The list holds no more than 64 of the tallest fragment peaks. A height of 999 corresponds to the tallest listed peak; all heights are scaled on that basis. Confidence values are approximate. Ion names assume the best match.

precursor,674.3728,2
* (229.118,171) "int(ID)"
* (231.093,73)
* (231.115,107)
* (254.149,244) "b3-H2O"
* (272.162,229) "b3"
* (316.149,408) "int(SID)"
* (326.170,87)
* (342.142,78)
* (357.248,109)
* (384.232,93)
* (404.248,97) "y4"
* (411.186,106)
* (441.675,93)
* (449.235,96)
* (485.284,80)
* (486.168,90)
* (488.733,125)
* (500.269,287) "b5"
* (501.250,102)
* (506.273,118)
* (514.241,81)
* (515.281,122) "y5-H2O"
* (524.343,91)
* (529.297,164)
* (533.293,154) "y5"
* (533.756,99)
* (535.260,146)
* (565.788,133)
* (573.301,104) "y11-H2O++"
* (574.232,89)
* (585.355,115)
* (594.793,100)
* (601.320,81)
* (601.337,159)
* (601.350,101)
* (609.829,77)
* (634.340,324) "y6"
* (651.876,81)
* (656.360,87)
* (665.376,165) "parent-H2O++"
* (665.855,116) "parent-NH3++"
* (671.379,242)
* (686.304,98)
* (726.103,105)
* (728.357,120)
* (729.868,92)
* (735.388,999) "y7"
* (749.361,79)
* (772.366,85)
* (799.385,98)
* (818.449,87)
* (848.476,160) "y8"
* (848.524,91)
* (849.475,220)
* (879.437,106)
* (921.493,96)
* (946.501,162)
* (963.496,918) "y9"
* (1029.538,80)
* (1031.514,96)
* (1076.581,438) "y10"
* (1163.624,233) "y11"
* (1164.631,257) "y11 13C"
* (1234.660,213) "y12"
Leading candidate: IASIDITTEGSLK (prob. 0.99)
Modifications: none
Mass error: +1.3 ppm
Backbone bonds with an ion: 9 of 12
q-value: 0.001
Protein: RRM domain-containing protein (CHGG_08879, Q2GT25)
Residues: 29-41
Taxon: Chaetomium globosum
Observed mass: 1346.731 Da

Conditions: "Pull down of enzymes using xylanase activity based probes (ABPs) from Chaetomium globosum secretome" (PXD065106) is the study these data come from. Derived from Chaetomium globosum. Recorded for this sample: material: secretome; medium: Mandels medium with 10 g/L arabinoxylan; extract: streptavidin bead pull-down, tryptic digest. The digestion used trypsin. The measurements were made on timsTOF HT.